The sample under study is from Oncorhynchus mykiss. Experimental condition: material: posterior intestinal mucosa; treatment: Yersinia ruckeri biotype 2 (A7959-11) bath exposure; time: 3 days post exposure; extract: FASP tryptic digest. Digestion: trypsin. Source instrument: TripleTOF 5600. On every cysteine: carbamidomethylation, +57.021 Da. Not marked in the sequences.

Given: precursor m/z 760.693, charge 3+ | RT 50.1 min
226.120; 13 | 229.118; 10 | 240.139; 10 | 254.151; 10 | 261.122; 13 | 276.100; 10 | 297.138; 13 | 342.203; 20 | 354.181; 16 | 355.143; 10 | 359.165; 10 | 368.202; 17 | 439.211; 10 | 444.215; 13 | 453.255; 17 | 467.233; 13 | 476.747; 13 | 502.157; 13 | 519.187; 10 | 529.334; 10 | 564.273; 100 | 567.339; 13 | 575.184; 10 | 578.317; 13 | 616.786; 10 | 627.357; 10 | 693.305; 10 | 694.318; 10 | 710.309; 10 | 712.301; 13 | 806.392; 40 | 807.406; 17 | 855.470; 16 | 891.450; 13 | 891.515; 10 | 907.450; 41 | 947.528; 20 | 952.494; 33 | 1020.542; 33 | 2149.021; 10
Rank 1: MGSENMKPQEQLTLEPYER
Conf.: strong
Mods: none
Molecular formula: C96H154N26O34S2
Calculated mass: 2279.0562 Da
Backbone bonds with an ion: 8 of 18
Stretches of unproven order: G2-S3, E4-N5, M6-Q11, L14-E15, Y17-R19
Peaks accounted for:
226.12 → int(PQ)
261.12 → int(PY)
276.10 → b3
467.23 → y3
502.16 → b5-17
519.19 → b5
564.27 → y4
806.39 → y6
807.41 → y13-17^2
907.45 → y7
1020.54 → y8
2149.02 → y18